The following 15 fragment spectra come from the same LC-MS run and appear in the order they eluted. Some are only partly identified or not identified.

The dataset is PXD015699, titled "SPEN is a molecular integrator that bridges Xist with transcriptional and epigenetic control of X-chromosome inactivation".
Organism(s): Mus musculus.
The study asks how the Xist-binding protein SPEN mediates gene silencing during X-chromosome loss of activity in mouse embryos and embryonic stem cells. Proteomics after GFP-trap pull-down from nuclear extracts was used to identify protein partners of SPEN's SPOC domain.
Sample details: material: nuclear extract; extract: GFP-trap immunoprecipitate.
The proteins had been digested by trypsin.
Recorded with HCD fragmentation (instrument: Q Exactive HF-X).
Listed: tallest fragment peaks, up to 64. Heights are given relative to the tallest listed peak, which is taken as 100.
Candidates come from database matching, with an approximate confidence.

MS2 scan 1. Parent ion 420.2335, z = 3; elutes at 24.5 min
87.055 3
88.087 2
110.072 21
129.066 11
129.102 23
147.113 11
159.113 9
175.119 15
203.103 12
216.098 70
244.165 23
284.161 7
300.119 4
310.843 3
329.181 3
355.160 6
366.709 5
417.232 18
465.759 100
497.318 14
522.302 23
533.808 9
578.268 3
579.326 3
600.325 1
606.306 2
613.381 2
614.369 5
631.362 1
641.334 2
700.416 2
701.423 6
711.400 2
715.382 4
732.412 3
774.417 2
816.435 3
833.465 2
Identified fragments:
465.76  y9++
216.10  b2
522.30  y10++
417.23  y8++
175.12  y1
203.10  int(TT)
366.71  y7++
715.38  y7-NH3
329.18  b3
310.84  y9+++
579.33  y11++
732.41  y7
87.06  imm(N)
816.44  y8-NH3
833.47  y8
631.36  y6
First choice: TNLPTTSAAR[Methyl]GR
Conf.: medium

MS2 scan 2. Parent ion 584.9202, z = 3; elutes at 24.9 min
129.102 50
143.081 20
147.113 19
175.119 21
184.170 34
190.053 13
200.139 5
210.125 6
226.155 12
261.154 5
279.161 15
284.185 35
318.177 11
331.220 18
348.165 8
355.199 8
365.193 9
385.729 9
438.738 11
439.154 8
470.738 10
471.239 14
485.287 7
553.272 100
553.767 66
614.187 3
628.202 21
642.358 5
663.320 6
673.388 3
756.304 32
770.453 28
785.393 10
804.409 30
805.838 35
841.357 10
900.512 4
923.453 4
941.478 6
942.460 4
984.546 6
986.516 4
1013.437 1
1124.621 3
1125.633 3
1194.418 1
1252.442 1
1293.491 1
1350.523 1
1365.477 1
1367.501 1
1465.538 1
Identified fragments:
129.10  y1-H2O
805.84  y15++
756.30  y14++
143.08  b2
147.11  y1
318.18  y3
841.36  y16++
261.15  y2
First choice: AAVS[Dehydrated]CRPSTSECNM[Oxidation]GNK
Conf.: very low
Alternatives: AAVSCRPS[Dehydrated]TSECNM[Oxidation]GNK - very low; AAVSCRPSTS[Dehydrated]ECNM[Oxidation]GNK - very low; AAVSCRPSTSE[Dehydrated]CNM[Oxidation]GNK - very low

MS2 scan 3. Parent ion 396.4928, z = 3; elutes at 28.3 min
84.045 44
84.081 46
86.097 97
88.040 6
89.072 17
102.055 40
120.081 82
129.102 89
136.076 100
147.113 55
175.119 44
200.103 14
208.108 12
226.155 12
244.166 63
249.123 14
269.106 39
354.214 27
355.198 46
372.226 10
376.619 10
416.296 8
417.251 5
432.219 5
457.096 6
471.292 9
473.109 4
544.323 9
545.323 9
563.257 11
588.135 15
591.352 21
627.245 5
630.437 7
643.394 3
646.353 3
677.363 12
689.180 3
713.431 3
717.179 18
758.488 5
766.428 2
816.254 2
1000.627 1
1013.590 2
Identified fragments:
129.10  y1-H2O
244.17  y2
147.11  y1
84.08  imm(K-NH3)
355.20  y3-NH3
84.05  imm(E-H2O)
102.06  imm(E)
354.21  y3-H2O
717.18  b6
588.14  b5
226.16  y2-H2O
372.23  y3
471.29  y4
473.11  b4-H2O
689.18  a6
816.25  b7
First choice: M[Oxidation]HCCD[Dehydrated]EVQPK
Conf.: medium

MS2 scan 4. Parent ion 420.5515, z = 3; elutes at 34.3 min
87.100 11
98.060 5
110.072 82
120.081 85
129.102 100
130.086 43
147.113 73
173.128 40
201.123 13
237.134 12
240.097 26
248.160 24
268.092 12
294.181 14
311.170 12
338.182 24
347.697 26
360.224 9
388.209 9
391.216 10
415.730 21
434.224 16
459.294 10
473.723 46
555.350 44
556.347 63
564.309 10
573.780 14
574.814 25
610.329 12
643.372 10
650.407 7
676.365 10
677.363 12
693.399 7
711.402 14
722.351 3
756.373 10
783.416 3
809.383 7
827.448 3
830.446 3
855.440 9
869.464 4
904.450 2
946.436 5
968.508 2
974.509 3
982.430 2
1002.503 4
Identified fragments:
129.10  y1-H2O
110.07  imm(H)
147.11  y1
473.72  y8++
555.35  y5
130.09  y1-NH3
338.18  int(TVH)
248.16  y2
573.78  y10++
711.40  y7-H3PO4
809.38  y7
946.44  y8
722.35  y6
First choice: ITVHSS[Phospho]PPLTK
Conf.: fairly high
Formula: C53H91N14O19P
Protein: Probable JmjC domain-containing histone demethylation protein 2C (Jmjd1c, Q69ZK6)

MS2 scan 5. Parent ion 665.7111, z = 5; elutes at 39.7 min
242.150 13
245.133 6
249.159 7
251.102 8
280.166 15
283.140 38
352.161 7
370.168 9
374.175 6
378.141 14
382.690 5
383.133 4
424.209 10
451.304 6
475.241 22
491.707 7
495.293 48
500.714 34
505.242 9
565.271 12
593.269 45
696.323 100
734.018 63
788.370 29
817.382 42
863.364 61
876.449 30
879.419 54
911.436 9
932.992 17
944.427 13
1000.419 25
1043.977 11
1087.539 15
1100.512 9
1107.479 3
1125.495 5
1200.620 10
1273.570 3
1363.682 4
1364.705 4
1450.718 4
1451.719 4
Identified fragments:
696.32  y19+++
734.02  y20+++
863.36  y7
495.29  b5-H3PO4
593.27  b5
817.38  y22+++
283.14  int(PGQ)
500.71  y8++
788.37  y21+++
1000.42  y8
475.24  y3
378.14  int(S[Phospho]PI)
944.43  b9-H2O
565.27  a5
1043.98  y19++
911.44  y25+++
1100.51  y20++
251.10  int(SY)
491.71  y8-H2O++
374.18  b7++
1125.50  b10
383.13  b3
1107.48  b10-H2O
1273.57  y11
First choice: SKS[Phospho]PIPGQSYLGTERPSSVSSVHSEGDYHR
Conf.: medium
Alternatives: S[Phospho]KSPIPGQSYLGTERPSSVSSVHSEGDYHR - very low
Protein: Nuclear receptor corepressor 1 (Ncor1, Q60974)

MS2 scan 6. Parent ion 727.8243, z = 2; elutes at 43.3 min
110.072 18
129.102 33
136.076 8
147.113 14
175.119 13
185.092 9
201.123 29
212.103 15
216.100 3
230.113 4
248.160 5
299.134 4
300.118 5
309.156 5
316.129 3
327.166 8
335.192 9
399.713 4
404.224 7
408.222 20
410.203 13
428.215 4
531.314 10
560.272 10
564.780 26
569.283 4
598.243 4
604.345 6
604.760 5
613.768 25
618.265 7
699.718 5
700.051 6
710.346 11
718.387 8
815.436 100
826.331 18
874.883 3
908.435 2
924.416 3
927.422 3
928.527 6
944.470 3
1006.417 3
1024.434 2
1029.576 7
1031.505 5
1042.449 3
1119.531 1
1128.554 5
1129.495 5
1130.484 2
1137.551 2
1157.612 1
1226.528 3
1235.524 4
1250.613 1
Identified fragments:
129.10  y1-H2O
201.12  a2
564.78  y11-H3PO4++
613.77  y11++
147.11  y1
531.31  y5
335.19  y3
604.76  y11-H2O++
300.12  int(PSD)
1128.55  y11-H3PO4
1031.51  y10-H3PO4
248.16  y2
1226.53  y11
944.47  y9-H3PO4
1042.45  y9
927.42  y8
1024.43  y9-H2O
First choice: DIPSDTQS[Phospho]PVSTK
Conf.: fairly high
Alternatives: DIPSDT[Phospho]QSPVSTK - very low
Formula: C57H96N15O27P
Protein: Myb-binding protein 1A (Mybbp1a, Q7TPV4)

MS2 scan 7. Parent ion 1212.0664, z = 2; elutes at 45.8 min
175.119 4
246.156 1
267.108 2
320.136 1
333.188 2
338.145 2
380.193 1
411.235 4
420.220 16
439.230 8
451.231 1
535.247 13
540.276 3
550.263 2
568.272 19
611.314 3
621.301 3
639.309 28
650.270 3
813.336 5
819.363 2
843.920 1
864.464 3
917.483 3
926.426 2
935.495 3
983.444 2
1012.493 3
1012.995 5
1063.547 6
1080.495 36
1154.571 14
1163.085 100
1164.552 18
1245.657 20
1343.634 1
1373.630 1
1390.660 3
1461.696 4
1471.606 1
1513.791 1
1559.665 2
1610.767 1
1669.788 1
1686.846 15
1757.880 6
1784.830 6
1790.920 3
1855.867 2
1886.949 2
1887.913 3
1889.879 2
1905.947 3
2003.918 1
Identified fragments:
1163.09  prec-H3PO4++
1080.50  y10
639.31  b6
1245.66  b12-H3PO4
568.27  b5
420.22  y4
1686.85  y16-H3PO4
535.25  y5
439.23  b4
1757.88  y17-H3PO4
1784.83  y16
1063.55  b10
1013.00  y19-H3PO4++ isotope
813.34  y7
1461.70  y14-H3PO4
411.24  a4
175.12  y1
1012.49  y19-H3PO4++
917.48  b9-H2O
935.50  b9
621.30  b6-H2O
540.28  a5
1905.95  b18-H3PO4
611.31  a6
650.27  y6
864.46  b8
1790.92  b17-H3PO4
1390.66  y13-H3PO4
1855.87  y17
1559.67  y14
267.11  int(HE)
338.15  int(HEA)
926.43  y8
333.19  y3
550.26  b5-H2O
983.44  y9
1471.61  y13-NH3
2003.92  b18
246.16  y2
843.92  y16-H3PO4++
1343.63  b12
380.19  int(LHE)
320.14  int(HEA-H2O)
451.23  int(LHEA)
First choice: STLHEAPKAQLS[Phospho]PGLYDDSSAR
Conf.: high
Formula: C100H160N29O39P
Protein: Nuclear receptor corepressor 1 (Ncor1, Q60974)

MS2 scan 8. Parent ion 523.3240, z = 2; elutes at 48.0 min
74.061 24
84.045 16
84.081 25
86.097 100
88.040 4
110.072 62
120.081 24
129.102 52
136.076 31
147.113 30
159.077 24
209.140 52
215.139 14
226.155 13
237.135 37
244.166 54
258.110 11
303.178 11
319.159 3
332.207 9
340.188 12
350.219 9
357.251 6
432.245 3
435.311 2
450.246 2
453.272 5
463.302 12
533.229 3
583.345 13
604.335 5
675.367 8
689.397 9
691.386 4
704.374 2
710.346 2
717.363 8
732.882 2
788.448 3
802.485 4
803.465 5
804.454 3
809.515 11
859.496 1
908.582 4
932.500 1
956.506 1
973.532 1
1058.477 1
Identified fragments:
86.10  imm(L/I)
110.07  imm(H)
244.17  y2
209.14  a2
129.10  y1-H2O
237.14  b2
147.11  y1
84.08  imm(K-NH3)
84.05  imm(E-H2O)
583.35  y5
226.16  y2-H2O
463.30  b4
340.19  int(LPE)
809.52  y7
350.22  b3
332.21  b3-H2O
689.40  b6
357.25  y3
453.27  int(LLPE)
802.49  b7
908.58  y8
435.31  a4
First choice: HVLLPELPK
Conf.: medium

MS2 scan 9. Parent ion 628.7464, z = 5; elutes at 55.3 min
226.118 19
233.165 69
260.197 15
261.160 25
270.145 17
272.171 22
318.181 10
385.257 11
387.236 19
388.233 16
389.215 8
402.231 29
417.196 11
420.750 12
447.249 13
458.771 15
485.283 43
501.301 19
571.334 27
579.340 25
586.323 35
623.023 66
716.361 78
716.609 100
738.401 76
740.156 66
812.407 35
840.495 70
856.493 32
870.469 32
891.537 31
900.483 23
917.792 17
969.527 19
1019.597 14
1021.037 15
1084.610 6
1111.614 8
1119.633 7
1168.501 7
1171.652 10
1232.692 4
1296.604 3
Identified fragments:
738.40  b13++
586.32  y11++
900.48  b16++
272.17  y2
447.25  y13+++
385.26  y3
1171.65  y11
1119.63  b10
1084.61  y10
1232.69  b11
First choice: TLVLNRGEVHLNEVPQPASGEGTNIKLPR via the M+1 peak
Conf.: fairly high
Formula: C136H228N42O43
Protein: Little elongation complex subunit 1 (Ice1, E9Q286)

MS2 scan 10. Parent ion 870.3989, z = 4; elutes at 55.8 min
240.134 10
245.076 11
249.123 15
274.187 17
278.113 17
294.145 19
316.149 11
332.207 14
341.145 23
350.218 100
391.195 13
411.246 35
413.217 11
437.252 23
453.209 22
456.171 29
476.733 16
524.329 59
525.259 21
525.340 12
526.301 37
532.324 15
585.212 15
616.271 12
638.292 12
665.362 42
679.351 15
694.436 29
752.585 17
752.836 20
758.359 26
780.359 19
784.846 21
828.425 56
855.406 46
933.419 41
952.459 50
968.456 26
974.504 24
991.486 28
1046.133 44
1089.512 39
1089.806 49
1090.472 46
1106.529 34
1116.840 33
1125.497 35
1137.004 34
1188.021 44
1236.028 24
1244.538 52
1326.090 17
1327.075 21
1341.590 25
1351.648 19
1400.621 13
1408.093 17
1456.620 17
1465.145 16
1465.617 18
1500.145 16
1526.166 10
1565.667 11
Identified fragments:
350.22  b3
524.33  y4
828.43  b7
1244.54  y21++
665.36  b6
411.25  y3
1137.00  y19++
456.17  int(PNED)
694.44  y6
991.49  b8
1236.03  y21-NH3++
437.25  b4
341.15  int(PNE)
453.21  int(HSLD)
1456.62  y24-NH3++
274.19  y2
1326.09  y22++
532.32  b5-H2O
585.21  int(PNEDE)
332.21  b3-H2O
316.15  int(SLD)
1565.67  b13-H2O
1526.17  b26-NH3++
First choice: IVHSLDYYNTCE[Dehydrated]YPNEDEM[Oxidation]PNRCGIIHVR
Conf.: very low
Alternatives: IVHSLDYYNTCEYPNE[Dehydrated]DEM[Oxidation]PNRCGIIHVR - very low; IVHSLDYYNTCEYPNEDE[Dehydrated]M[Oxidation]PNRCGIIHVR - very low; IVHSLDYYNTCEYPNED[Dehydrated]EM[Oxidation]PNRCGIIHVR - very low

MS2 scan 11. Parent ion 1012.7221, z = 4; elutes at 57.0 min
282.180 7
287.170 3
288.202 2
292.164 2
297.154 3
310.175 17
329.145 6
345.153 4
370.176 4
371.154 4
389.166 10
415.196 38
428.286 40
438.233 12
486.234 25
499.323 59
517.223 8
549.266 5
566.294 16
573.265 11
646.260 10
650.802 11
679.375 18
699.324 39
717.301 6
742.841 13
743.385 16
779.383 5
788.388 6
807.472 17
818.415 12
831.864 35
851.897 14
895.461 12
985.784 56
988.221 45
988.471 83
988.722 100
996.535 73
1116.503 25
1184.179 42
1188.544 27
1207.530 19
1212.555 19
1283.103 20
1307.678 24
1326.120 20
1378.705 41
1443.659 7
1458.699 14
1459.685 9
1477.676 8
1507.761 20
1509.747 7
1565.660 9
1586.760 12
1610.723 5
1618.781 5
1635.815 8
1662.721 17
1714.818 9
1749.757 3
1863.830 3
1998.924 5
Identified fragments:
988.72  prec-H3PO4++++ 2nd isotope
988.47  prec-H3PO4++++ isotope
996.54  y10
499.32  y5
988.22  prec-H3PO4++++
428.29  y4
699.32  y13++
415.20  b3
1116.50  y32+++
486.23  b4
1326.12  b25++
1207.53  b34+++
743.39  y7
851.90  b15++
742.84  y14++
650.80  y12++
573.27  b5
1477.68  b28-H3PO4++
282.18  int(API)
788.39  b7
1998.92  b18
345.15  int(WAS)
371.15  int(GESP)
287.17  int(ASK)
297.15  int(PAQ)
First choice: DLWASKSDNEETLGRPAQPPNAGESPHS[Phospho]PGVEDAPIAK
Conf.: fairly high
Formula: C170H264N49O64P
Protein: LIM domain and actin-binding protein 1 (Lima1, Q9ERG0)

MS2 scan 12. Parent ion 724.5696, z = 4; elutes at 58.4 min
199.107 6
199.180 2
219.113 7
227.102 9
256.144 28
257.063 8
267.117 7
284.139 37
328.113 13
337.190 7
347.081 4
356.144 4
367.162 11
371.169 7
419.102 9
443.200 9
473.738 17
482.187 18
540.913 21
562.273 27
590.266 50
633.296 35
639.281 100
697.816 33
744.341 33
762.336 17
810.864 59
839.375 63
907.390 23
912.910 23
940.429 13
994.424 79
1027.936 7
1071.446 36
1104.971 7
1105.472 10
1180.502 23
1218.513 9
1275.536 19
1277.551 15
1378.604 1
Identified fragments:
839.38  y16++
810.86  y15++
590.27  b5
1071.45  b10
633.30  y12++
744.34  b7
697.82  y13++
562.27  a5
912.91  y17++
540.91  y15+++
1275.54  b12
482.19  int(PGPDD)
762.34  y14++
473.74  y9++
328.11  int(PDD)
367.16  int(PGPD)
1105.47  y21++ isotope
443.20  b4
1218.51  b11
227.10  int(PE)
1027.94  y19++
1104.97  y21++
337.19  y6++
199.11  int(PE-CO)
356.14  int(PEE)
First choice: GRDNFPGPDDFGPEEGFDASDEAAR[Methyl]GR
Conf.: low
Alternatives: GRDNFPGPDDFGPEEGFDASDE[Methyl]AARGR - very low; GRDNFPGPDDFGPEEGFDASDEAARGR[Methyl] - very low
Protein: pre-mRNA 3' end processing protein WDR33 (Wdr33, Q8K4P0)

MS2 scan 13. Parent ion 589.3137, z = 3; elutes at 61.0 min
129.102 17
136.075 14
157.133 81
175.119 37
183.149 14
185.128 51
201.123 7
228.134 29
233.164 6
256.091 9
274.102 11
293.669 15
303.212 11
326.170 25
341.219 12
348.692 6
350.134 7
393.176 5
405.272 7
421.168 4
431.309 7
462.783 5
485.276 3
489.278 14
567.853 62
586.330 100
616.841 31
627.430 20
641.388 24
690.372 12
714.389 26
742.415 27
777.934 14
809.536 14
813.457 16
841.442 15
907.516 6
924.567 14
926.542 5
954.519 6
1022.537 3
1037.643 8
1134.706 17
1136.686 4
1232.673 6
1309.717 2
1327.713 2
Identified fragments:
157.13  a2
567.85  y10-H3PO4++
185.13  b2
175.12  y1
616.84  y10++
742.42  y13-H3PO4++
326.17  int(PLD)
641.39  y11-H3PO4++
627.43  y5
1134.71  y10-H3PO4
924.57  y8-H3PO4
777.93  y14-H3PO4++
809.54  y7-H3PO4
690.37  y11++
303.21  y2
274.10  int(ASD)
256.09  int(ASD-H2O)
1037.64  y9-H3PO4
405.27  y7-H3PO4++
431.31  y3
350.13  int(SDF)
1232.67  y10
907.52  y7
462.78  y8-H3PO4++
1022.54  y8
First choice: LASDFPLDLS[Phospho]PVKKR
Conf.: fairly high
Formula: C77H129N20O25P
Protein: Zinc finger protein 462 (Znf462, B1AWL2)

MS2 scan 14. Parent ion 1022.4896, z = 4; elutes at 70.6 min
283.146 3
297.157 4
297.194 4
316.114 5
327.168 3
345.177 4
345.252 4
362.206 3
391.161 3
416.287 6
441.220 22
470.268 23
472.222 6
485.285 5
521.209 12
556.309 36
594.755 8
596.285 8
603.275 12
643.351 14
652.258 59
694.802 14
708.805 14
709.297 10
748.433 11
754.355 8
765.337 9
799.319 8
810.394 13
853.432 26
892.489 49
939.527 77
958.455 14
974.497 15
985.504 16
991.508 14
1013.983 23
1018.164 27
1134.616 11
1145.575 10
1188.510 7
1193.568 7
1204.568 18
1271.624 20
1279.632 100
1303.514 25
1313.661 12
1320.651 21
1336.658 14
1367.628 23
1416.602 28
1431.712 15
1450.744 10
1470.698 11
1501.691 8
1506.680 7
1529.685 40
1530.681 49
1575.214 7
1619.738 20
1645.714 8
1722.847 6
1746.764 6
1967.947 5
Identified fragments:
1279.63  y26++
939.53  y9
652.26  b11++
1530.68  b13 isotope
1529.69  b13
556.31  y5
1416.60  b12
853.43  y26+++
1303.51  b11
470.27  y9++
441.22  b5-H3PO4
1431.71  b13-H3PO4
708.81  b12++
643.35  y6
521.21  b9++
603.28  b11-H3PO4++
765.34  b13++
799.32  b7
594.76  b10++
1501.69  a13
472.22  b9-H3PO4++
297.19  int(PAK)
345.18  y3-NH3
362.21  y3
327.17  int(TGPA)
391.16  b7-H2O++
First choice: TRGGS[Phospho]PYNQFDIIPGDTLGGHTGPAGDSWLPAKSPPTNK
Conf.: fairly high
Alternatives: T[Phospho]RGGSPYNQFDIIPGDTLGGHTGPAGDSWLPAKSPPTNK - very low
Formula: C177H269N50O60P
Protein: Trinucleotide repeat-containing gene 6B protein (Tnrc6b, Q8BKI2)

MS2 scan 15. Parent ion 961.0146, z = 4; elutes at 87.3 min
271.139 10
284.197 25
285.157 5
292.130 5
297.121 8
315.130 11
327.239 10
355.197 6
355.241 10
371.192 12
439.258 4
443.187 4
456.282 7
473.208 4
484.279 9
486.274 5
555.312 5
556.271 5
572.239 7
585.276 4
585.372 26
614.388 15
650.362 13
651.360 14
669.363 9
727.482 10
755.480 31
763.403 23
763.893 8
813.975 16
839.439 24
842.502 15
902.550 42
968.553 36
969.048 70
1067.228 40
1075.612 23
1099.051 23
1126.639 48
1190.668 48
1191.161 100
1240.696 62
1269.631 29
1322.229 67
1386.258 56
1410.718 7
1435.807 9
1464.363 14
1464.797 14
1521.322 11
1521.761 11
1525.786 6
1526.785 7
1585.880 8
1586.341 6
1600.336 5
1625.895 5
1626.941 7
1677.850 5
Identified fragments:
1191.16  y21++
969.05  y17++
1322.23  y23++
1240.70  y22++
1386.26  y24++
1126.64  y20++
902.55  y8
755.48  y7
585.37  y5
284.20  b3
371.19  int(LGAE)
315.13  int(EGQ)
1521.32  y27++
327.24  a4
355.24  b4
271.14  int(NGV)
1435.81  y25++
484.28  b5
669.36  b7
297.12  int(EGQ-H2O)
456.28  a5
285.16  int(GVQ)
292.13  int(QY)
First choice: LLGAEGQENGVQYVETTIPRPGVYHN[Deamidated]LFGLPLISR via the M+2 peak
Conf.: medium
Alternatives: LLGAEGQENGVQYVETTIPRPGVYHNLFGLPLISR via the M+3 peak - very low
Protein: Twinkle mtDNA helicase (Twnk, Q8CIW5)